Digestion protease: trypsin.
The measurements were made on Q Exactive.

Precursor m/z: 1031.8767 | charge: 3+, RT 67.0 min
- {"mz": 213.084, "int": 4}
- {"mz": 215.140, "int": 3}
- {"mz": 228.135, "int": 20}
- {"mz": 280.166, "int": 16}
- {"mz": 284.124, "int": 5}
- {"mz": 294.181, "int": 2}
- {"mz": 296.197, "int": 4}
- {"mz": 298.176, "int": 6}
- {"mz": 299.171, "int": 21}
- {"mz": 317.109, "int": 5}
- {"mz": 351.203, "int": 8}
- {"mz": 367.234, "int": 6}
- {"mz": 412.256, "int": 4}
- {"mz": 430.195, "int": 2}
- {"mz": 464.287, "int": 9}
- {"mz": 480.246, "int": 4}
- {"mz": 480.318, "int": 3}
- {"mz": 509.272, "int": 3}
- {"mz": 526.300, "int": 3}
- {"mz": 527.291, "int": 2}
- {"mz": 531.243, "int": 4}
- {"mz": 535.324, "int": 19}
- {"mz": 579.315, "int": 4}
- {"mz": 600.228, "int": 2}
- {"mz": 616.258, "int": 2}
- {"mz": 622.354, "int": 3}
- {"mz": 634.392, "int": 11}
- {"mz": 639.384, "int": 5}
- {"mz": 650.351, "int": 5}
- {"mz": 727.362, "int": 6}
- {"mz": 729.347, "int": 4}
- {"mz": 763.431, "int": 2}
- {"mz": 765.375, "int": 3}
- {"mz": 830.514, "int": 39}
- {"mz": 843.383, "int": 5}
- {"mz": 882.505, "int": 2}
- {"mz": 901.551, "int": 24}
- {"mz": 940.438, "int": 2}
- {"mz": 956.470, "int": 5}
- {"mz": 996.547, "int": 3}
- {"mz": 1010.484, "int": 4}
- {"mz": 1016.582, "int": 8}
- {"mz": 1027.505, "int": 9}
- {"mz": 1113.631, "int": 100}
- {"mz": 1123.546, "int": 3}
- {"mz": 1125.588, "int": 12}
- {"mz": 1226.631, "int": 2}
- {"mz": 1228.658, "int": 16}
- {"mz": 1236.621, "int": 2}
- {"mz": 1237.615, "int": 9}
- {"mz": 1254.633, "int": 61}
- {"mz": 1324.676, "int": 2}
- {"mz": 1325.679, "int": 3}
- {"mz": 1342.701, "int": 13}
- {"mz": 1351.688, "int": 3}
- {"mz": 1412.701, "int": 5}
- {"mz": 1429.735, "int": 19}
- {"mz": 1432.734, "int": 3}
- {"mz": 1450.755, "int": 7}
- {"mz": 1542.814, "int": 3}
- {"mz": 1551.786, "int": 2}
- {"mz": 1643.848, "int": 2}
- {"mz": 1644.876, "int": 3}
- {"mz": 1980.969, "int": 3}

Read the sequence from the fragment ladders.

The 3+ precursor ion, m/z 1031.8767, has neutral mass 3092.608 Da.

y ladder, starting at 19.018 for water plus a proton, read from the C-terminus:
y2 294.181: +275.163 = possibly F + K
y3 351.203: +57.022 = G
y4 464.287: +113.084 = L/I
y5 535.324: +71.037 = A
y6 634.392: +99.068 = V
y8 830.514: +196.122 = possibly P + V
y9 901.551: +71.037 = A
y10 1016.582: +115.031 = D
y11 1113.631: +97.049 = P
y12 1228.658: +115.027 = D
y13 1342.701: +114.043 = N
y14 1429.735: +87.034 = S
y15 1542.814: +113.079 = L/I
Interval from the last y ion to the full peptide (MH+): 1550.80 = an unresolved gap

b series (read from the N-terminus; start 1.007, a proton):
b2 228.135: +227.128 = possibly A + R, or L/I + N, or Q + V
b3 299.171: +71.036 = A
b4 412.256: +113.085 = L/I
b5 526.300: +114.044 = N
b6 639.384: +113.084 = L/I
b8 882.505: +243.121 = possibly D + K, or R + S
b9 996.547: +114.042 = N
b10 1125.588: +129.041 = E
b11 1254.633: +129.045 = E
b12 1351.688: +97.055 = P
b13 1450.755: +99.067 = V

b 1450.755 plus y 1542.814 differs from the neutral mass plus two protons by 101.05 = T

Reading, N- to C-terminus: [gap 227.128]ALNL[gap 243.121]NEEPVTLSNDPDA[gap 196.122]VALG[gap 275.163] (unresolved stretches are given as masses). Any L could be I.

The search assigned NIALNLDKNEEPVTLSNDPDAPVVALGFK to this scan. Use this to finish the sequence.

227.128 = NI (calculated 227.127)
243.121 = DK (calculated 243.122)
196.122 = PV (calculated 196.121)
275.163 = FK (calculated 275.163)
Whole peptide: calculated 3092.603 Da, measured 3092.608.

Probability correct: 99%
Ions assigned: 294.181 y2, 351.203 y3, 464.287 y4, 535.324 y5, 634.392 y6, 367.234 y7(2+), 830.514 y8, 901.551 y9, 1016.582 y10, 1113.631 y11, 1228.658 y12, 1342.701 y13, 1429.735 y14, 1542.814 y15, 228.135 b2, 299.171 b3, 412.256 b4, 526.300 b5, 639.384 b6, 882.505 b8, 996.547 b9, 1125.588 b10, 1254.633 b11, 1351.688 b12, 1450.755 b13, 1325.679 y13-NH3, 1412.701 y14-NH3, 509.272 b5-NH3, 622.354 b6-NH3, 1236.621 b11-H2O, 1237.615 b11-NH3, 1432.734 b13-H2O, 1123.546 b21-H2O(2+), 1226.631 a11, 215.140 int TL, 280.166 int PVT-H2O, 284.124 int PDA, 296.197 int PVV, 298.176 int PVT, 317.109 int SND, 430.195 int LSND, 480.246 int PDAPV, 480.318 int PVVAL, 579.315 int PDAPVV